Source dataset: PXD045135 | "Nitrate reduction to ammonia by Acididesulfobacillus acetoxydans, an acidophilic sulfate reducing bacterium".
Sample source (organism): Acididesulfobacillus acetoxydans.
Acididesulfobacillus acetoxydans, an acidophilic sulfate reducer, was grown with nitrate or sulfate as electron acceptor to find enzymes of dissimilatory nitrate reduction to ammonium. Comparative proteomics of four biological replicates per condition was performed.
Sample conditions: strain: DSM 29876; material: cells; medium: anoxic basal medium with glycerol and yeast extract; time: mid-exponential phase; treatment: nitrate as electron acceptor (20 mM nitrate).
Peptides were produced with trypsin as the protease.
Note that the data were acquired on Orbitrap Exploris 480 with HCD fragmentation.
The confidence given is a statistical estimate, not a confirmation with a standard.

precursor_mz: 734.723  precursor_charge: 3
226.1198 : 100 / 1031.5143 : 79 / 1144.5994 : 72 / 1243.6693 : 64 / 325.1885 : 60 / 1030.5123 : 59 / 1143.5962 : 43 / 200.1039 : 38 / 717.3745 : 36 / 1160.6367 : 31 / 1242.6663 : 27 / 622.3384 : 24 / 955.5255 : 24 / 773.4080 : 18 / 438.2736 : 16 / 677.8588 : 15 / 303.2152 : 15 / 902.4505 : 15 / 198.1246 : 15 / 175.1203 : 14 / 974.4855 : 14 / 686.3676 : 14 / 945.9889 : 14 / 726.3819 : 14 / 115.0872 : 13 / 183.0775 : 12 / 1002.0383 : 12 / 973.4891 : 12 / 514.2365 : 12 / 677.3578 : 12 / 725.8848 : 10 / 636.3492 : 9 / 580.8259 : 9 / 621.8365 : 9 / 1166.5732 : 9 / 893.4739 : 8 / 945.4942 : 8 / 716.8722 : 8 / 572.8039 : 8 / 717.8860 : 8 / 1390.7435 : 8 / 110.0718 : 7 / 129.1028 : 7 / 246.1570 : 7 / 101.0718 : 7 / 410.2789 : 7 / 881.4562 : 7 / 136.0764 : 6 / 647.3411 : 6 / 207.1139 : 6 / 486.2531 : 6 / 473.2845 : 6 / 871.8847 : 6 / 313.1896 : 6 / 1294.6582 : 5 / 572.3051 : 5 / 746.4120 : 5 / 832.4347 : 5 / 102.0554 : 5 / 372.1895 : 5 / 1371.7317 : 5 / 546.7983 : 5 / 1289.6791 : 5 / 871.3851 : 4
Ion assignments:
1143.5962: y11-NH3
200.1039: b2
1160.6367: y11
945.9889: y19(2+) iso1
183.0775: b2-NH3
1002.0383: y20(2+)
636.3492: y12-H2O(2+)
580.8259: y11(2+)
893.4739: y8
945.4942: y19(2+)
1390.7435: y13
129.1028: y1-H2O
101.0718: immonium Q
881.4562: y17(2+)
647.3411: y6
313.1896: b3
572.3051: y11-NH3(2+)
746.4120: y7
102.0554: immonium E
372.1895: y4-H2O
1289.6791: y12
Rank 1: AQLGASGVQTEPGIFVEKAGDK (0.90)
Source protein: Dihydrolipoyl dehydrogenase (DEACI_0206, A0A8S0Y4F7) | Protein's organism: Acididesulfobacillus acetoxydans | Residues whose order the peaks leave open: A1-Q2, G4-A5, S6-Q9, P12-I14, E17-K22